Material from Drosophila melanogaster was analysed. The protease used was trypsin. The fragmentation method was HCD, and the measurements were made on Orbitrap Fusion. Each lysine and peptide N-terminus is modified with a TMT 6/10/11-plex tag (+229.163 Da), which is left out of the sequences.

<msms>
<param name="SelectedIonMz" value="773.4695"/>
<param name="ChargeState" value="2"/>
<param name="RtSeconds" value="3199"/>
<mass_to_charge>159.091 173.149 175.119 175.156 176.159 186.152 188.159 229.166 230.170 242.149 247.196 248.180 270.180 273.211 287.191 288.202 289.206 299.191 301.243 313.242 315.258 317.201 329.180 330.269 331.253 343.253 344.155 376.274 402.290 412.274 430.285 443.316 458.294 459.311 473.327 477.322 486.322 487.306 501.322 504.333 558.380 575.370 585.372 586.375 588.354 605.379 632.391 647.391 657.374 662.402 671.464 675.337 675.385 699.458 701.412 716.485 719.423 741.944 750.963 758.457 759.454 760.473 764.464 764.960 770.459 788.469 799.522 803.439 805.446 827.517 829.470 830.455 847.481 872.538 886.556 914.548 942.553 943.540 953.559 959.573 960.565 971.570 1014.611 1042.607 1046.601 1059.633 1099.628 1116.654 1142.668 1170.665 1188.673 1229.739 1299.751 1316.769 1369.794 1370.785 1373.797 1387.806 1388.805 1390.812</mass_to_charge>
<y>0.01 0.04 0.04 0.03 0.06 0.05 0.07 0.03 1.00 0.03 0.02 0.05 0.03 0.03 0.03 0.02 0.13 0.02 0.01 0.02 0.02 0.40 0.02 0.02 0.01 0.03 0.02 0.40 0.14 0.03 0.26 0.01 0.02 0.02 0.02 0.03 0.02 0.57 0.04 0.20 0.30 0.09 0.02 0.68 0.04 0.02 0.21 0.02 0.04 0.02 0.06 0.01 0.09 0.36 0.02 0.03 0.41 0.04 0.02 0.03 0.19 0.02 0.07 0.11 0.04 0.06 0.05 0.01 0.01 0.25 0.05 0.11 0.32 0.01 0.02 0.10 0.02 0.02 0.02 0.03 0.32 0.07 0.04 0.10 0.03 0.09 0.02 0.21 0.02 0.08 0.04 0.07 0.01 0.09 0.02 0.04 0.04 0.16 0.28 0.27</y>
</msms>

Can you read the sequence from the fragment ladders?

The neutral mass calculated from the precursor m/z 773.4695 and charge 2+ is 1544.924 Da.

Reading the y ions from the C-terminus, with water plus a proton (19.018) as the start:
y1 376.274: +357.256 = K(+229.16)
y2 504.333: +128.059 = Q
y3 575.370: +71.037 = A
y4 632.391: +57.021 = G
y5 719.423: +87.032 = S
y6 847.481: +128.058 = Q
y7 960.565: +113.084 = L/I
y8 1059.633: +99.068 = V
y9 1116.654: +57.021 = G
y10 1229.739: +113.085 = L/I
From the last y ion to the intact peptide (MH+): 316.19 = S with the terminal +229.16

b ladder, starting at 1.007 for a proton, read from the N-terminus:
b1 317.201: +316.194 = S with the terminal +229.16
b2 430.285: +113.084 = L/I
b3 487.306: +57.021 = G
b4 586.375: +99.069 = V
b5 699.458: +113.083 = L/I
b6 827.517: +128.059 = Q
b7 914.548: +87.031 = S
b8 971.570: +57.022 = G
b9 1042.607: +71.037 = A
b10 1170.665: +128.058 = Q
MH+ less water exceeds the last b ion by 357.26, corresponding to K(+229.16)

Spectrum assigned to SLGVIQSGAQK (calc. 1544.929 Da). Note that the steps do not separate L from I.

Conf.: high
Labelled peaks:
mz,ion
230.170,cleaved tag
242.149,internal IQ
270.180,internal LGV
289.206,a1
317.201,b1
329.180,internal IQS
344.155,internal QSGA
376.274,y1
402.290,a2
412.274,b2-18
430.285,b2
459.311,a3
486.322,y2-18
487.306,b3
504.333,y2
558.380,a4
575.370,y3
586.375,b4
632.391,y4
671.464,a5
699.458,b5
701.412,y5-18
719.423,y5
764.464,p-18(2+)
764.960,p-17(2+)
799.522,a6
827.517,b6
829.470,y6-18
830.455,y6-17
847.481,y6
886.556,a7
914.548,b7
942.553,y7-18
943.540,y7-17
953.559,b8-18
960.565,y7
971.570,b8
1014.611,a9
1042.607,b9
1059.633,y8
1099.628,y9-17
1116.654,y9
1142.668,a10
1170.665,b10
1229.739,y10